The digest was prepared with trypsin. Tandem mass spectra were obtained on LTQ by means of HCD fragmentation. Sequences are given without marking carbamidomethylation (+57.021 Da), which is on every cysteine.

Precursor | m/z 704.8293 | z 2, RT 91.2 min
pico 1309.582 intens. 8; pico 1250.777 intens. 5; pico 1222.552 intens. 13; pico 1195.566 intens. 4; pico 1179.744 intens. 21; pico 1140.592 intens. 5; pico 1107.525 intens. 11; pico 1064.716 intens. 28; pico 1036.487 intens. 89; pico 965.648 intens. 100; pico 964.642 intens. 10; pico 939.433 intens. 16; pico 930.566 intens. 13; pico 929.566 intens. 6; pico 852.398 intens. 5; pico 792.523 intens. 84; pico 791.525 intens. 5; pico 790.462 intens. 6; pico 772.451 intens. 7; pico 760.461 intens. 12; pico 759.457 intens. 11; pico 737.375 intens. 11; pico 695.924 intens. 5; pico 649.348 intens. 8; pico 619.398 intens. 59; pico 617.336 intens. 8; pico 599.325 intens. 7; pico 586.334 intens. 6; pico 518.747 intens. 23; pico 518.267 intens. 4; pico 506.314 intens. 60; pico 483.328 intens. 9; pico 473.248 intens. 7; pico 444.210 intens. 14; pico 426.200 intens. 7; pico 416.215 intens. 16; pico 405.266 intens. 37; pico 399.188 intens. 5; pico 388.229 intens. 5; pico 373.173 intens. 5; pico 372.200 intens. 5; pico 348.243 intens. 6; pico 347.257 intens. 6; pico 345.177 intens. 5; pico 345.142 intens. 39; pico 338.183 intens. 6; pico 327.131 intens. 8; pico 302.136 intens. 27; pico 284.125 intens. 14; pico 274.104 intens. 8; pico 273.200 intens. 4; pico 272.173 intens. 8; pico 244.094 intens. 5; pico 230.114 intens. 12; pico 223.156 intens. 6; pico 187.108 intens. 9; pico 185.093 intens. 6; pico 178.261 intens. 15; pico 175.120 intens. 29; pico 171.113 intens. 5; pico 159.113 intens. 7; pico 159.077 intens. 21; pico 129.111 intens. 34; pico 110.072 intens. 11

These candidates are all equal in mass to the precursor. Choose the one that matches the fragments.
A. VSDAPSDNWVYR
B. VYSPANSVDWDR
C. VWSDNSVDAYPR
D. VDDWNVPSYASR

VSDAPSDNWVYR, listed as A.

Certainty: confident
What each peak is: 175.12: y1, 338.18: y2, 737.38: y5, 852.40: y6, 939.43: y7, 1036.49: y8, 518.75: y8^2, 1107.53: y9, 1222.55: y10, 1309.58: y11, 187.11: b2, 302.14: b3, 373.17: b4, 284.13: b3-H2O, 159.11: a2, 345.18: a4, 274.10: int(SDA)